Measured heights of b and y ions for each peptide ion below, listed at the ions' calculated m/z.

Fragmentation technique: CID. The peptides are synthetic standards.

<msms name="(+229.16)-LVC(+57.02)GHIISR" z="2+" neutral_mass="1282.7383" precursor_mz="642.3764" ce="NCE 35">
<productMz>244.663 262.151 313.193 343.254 375.235 398.720 442.323 455.263 471.253 488.319 511.805 555.321 602.353 625.378 659.375 682.399 796.434 842.430 909.518 941.499 1022.602 1109.634</productMz>
<rel_int>3 6 1 44 6 100 27 54 4 9 20 12 20 20 19 20 36 58 23 79 13 12</rel_int>
<label>"y4(2+)" "y2" "y5(2+)" "b1" "y3" "b5(2+)" "b2" "b6(2+)" "y8(2+)" "y4" "b7(2+)" "b8(2+)" "b3" "y5" "b4" "y6" "b5" "y7" "b6" "y8" "b7" "b8"</label>
</msms>

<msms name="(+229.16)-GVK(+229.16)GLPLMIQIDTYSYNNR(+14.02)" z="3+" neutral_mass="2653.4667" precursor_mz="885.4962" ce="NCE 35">
<productMz>287.192 303.178 372.263 386.260 400.773 415.693 417.220 457.315 505.842 562.384 580.284 627.904 644.302 667.316 684.446 700.844 743.518 748.475 766.364 800.539 805.017 822.906 830.379 862.531 871.433 913.055 913.624 931.427 956.485 994.586 1046.454 1123.760 1135.114 1159.538 1176.656 1184.648 1254.801 1287.596 1367.885 1400.680 1531.721 1741.858</productMz>
<rel_int>1 2 3 2 6 1 3 44 7 45 8 84 2 26 64 2 3 100 1 7 48 3 21 50 7 4 38 27 1 8 45 6 2 29 2 1 8 19 5 6 1 1</rel_int>
<label>"b1" "y2" "b3(2+)" "b2" "b4(2+)" "y6(2+)" "y3" "b5(2+)" "b6(2+)" "b7(2+)" "y4" "b8(2+)" "y10(2+)" "y5" "b9(2+)" "y11(2+)" "b3" "b10(2+)" "y12(2+)" "b4" "b11(2+)" "y13(2+)" "y6" "b12(2+)" "y14(2+)" "b13(2+)" "b5" "y7" "y16(2+)" "b14(2+)" "y8" "b7" "y17(2+)" "y9" "b17(2+)" "y18(2+)" "b8" "y10" "b9" "y11" "y12" "y14"</label>
</msms>

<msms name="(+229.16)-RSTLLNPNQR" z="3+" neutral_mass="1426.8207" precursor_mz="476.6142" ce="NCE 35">
<productMz>175.119 193.639 237.155 257.640 287.679 303.178 314.662 344.221 371.204 386.271 400.763 417.220 427.746 457.785 506.311 514.273 521.786 563.333 574.351 627.362 628.316 687.435 741.400 800.519 914.562</productMz>
<rel_int>18 6 3 15 9 6 6 15 3 21 32 18 9 100 12 91 9 41 6 41 44 6 9 6 6</rel_int>
<label>"y1" "b1(2+)" "b2(2+)" "y4(2+)" "b3(2+)" "y2" "y5(2+)" "b4(2+)" "y6(2+)" "b1" "b5(2+)" "y3" "y7(2+)" "b6(2+)" "b7(2+)" "y4" "y9(2+)" "b8(2+)" "b3" "b9(2+)" "y5" "b4" "y6" "b5" "b6"</label>
</msms>

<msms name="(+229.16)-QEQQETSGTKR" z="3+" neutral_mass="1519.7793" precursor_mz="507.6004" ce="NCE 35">
<productMz>175.119 202.634 231.145 274.661 303.214 325.185 358.229 389.706 404.262 453.736 461.283 487.271 517.765 548.315 582.286 615.330 649.363 673.841 743.389 778.405 872.431 906.464 973.479 1060.511</productMz>
<rel_int>14 1 6 10 3 36 18 17 10 18 56 100 3 65 3 54 91 9 35 40 22 9 3 1</rel_int>
<label>"y1" "y3(2+)" "y4(2+)" "y5(2+)" "y2" "y6(2+)" "b1" "y7(2+)" "y3" "y8(2+)" "y4" "b2" "y9(2+)" "y5" "y10(2+)" "b3" "y6" "b10(2+)" "b4" "y7" "b5" "y8" "b6" "b7"</label>
</msms>

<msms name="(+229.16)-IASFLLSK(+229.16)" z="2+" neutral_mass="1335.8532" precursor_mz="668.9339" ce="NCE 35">
<productMz>343.254 376.276 414.291 462.292 463.308 501.323 576.392 648.392 689.476 761.476 836.544 874.560 923.576 961.592 994.613</productMz>
<rel_int>39 23 30 4 60 31 55 34 40 59 34 47 58 19 100</rel_int>
<label>"b1" "y1" "b2" "y6(2+)" "y2" "b3" "y3" "b4" "y4" "b5" "y5" "b6" "y6" "b7" "y7"</label>
</msms>

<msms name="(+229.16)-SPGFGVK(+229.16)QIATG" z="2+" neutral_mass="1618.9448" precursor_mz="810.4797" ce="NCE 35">
<productMz>317.202 471.276 566.350 575.345 618.345 630.379 652.382 675.366 686.921 722.440 772.964 774.435 846.525 945.593 1002.615 1131.693 1149.683 1206.704 1259.751 1303.757 1372.835</productMz>
<rel_int>19 4 16 3 6 74 28 4 79 100 51 21 13 3 11 4 4 4 2 49 1</rel_int>
<label>"b1" "b3" "b7(2+)" "y9(2+)" "b4" "b8(2+)" "y11(2+)" "b5" "b9(2+)" "b10(2+)" "b11(2+)" "b6" "y6" "y7" "y8" "b7" "y9" "y10" "b8" "y11" "b9"</label>
</msms>

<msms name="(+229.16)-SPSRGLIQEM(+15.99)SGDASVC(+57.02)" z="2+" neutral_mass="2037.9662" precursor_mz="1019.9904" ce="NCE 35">
<productMz>317.202 436.186 534.822 599.343 608.234 657.388 672.861 695.266 714.410 716.377 744.888 769.851 802.401 827.494 837.920 842.302 861.893 881.436 930.970 940.578 971.344 1068.636 1099.403 1197.679 1344.714 1382.593 1431.746 1603.795 1674.832 1722.779 1860.932</productMz>
<rel_int>3 1 2 5 1 4 2 1 1 2 2 2 100 5 16 3 4 38 42 18 3 10 2 12 3 1 2 2 1 5 1</rel_int>
<label>"b1" "y4" "b8(2+)" "b9(2+)" "y6" "b4" "b10(2+)" "y7" "b5" "b11(2+)" "b12(2+)" "y14(2+)" "b13(2+)" "b6" "b14(2+)" "y8" "y16(2+)" "b15(2+)" "b16(2+)" "b7" "y9" "b8" "y10" "b9" "b10" "y13" "b11" "b13" "b14" "y16" "b16"</label>
</msms>

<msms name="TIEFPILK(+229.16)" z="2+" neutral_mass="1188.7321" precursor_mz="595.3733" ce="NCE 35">
<productMz>215.139 344.182 350.252 376.276 423.786 488.307 489.360 491.250 544.849 588.303 602.444 699.497 701.387 814.471 846.565 975.608</productMz>
<rel_int>9 17 20 31 14 13 16 39 10 1 5 100 15 13 13 9</rel_int>
<label>"b2" "b3" "y4(2+)" "y1" "y5(2+)" "y6(2+)" "y2" "b4" "y7(2+)" "b5" "y3" "y4" "b6" "b7" "y5" "y6"</label>
</msms>

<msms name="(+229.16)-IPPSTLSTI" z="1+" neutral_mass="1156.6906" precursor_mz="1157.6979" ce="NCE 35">
<productMz>343.254 718.398 725.440 815.451 838.524 925.556 1026.603</productMz>
<rel_int>1 2 2 100 4 4 6</rel_int>
<label>"b1" "y7" "b5" "y8" "b6" "b7" "b8"</label>
</msms>

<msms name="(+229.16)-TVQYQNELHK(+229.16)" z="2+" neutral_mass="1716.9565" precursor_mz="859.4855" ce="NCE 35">
<productMz>331.218 376.276 430.286 435.256 513.335 558.345 626.419 671.851 694.380 721.408 755.461 849.467 869.504 963.510 997.563 1092.552 1160.626 1205.636 1288.685 1342.695 1387.753</productMz>
<rel_int>20 75 35 3 51 29 21 3 9 20 23 32 17 28 15 52 52 100 34 33 11</rel_int>
<label>"b1" "y1" "b2" "y5(2+)" "y2" "b3" "y3" "b9(2+)" "y9(2+)" "b4" "y4" "b5" "y5" "b6" "y6" "b7" "y7" "b8" "y8" "b9" "y9"</label>
</msms>

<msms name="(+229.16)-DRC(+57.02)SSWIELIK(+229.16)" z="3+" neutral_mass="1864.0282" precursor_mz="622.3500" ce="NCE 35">
<productMz>251.153 331.168 345.197 374.684 376.276 418.200 489.360 501.298 511.240 567.782 602.444 632.303 688.845 731.486 745.387 760.926 835.393 844.570 1021.472 1030.650 1117.682 1134.556 1263.599 1376.683</productMz>
<rel_int>2 3 6 2 50 8 64 2 45 30 50 100 74 55 22 14 3 12 12 2 2 4 5 2</rel_int>
<label>"b2(2+)" "b3(2+)" "b1" "b4(2+)" "y1" "b5(2+)" "y2" "b2" "b6(2+)" "b7(2+)" "y3" "b8(2+)" "b9(2+)" "y4" "b10(2+)" "y10(2+)" "b5" "y5" "b6" "y6" "y7" "b7" "b8" "b9"</label>
</msms>

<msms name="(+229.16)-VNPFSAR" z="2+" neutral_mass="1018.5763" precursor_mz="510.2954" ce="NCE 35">
<productMz>175.119 246.156 329.239 333.188 346.180 443.282 480.257 540.334 577.309 687.403 691.352 774.435 845.472</productMz>
<rel_int>40 6 61 6 6 100 7 6 53 72 99 57 61</rel_int>
<label>"y1" "y2" "b1" "y3" "y6(2+)" "b2" "y4" "b3" "y5" "b4" "y6" "b5" "b6"</label>
</msms>